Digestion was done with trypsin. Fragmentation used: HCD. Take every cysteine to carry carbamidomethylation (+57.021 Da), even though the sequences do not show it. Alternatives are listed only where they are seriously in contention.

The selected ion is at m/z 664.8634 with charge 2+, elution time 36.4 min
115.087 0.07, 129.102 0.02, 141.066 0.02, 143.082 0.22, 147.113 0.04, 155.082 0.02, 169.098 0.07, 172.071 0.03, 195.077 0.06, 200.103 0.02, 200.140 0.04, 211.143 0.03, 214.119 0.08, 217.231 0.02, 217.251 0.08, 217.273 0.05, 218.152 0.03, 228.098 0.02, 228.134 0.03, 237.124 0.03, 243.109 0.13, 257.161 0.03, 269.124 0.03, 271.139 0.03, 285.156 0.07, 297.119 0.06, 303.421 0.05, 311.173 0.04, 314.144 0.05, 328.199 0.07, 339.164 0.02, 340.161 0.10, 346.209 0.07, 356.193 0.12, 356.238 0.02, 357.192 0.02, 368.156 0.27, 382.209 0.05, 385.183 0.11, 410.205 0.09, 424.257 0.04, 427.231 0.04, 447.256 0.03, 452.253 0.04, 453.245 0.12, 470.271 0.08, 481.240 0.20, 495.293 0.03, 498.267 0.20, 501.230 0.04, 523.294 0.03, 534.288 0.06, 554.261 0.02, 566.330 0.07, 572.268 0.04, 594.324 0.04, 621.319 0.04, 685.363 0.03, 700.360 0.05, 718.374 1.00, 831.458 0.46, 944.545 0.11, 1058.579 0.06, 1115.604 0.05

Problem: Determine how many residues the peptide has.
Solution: Its length is 14 residues.

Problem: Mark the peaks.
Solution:
y1 +K 147.113
y2 +A 218.152
y4 +GA 346.209
y5 +T 447.256
y6 +S 534.288
y7 +S 621.319
y8 +P 718.374
y9 +I 831.458
y10 +I 944.545
y11 +N 1058.579
b2 +AA 143.082
b3 +Q 271.139
b4 +N 385.183
b5 +I 498.267
y1-H2O 129.102
y2-H2O 200.140
y4-H2O 328.199
y8-H2O 700.360
b4-NH3 368.156
b5-NH3 481.240
b6-NH3 594.324
a2 115.087
a5 470.271
internal AQ 200.103
internal IP 211.143
internal NI 228.134
internal QN 243.109
internal AQN 314.144
internal QNI 356.193
internal AQNI 427.231
internal PSSTGA 501.230

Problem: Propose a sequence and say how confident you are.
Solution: AAQNIIPSSTGAAK
Reliability: 99%

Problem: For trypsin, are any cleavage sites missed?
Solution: Zero missed sites.

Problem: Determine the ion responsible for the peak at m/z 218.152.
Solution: The ion y2 accounts for m/z 218.152: the last 2 residues (AK), charge 1+.

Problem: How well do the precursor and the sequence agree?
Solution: Theory gives m/z 664.8621; the error is then +2.0 ppm.

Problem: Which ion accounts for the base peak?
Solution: The peak at m/z 718.374 is y8: the last 8 residues (PSSTGAAK), charge 1+.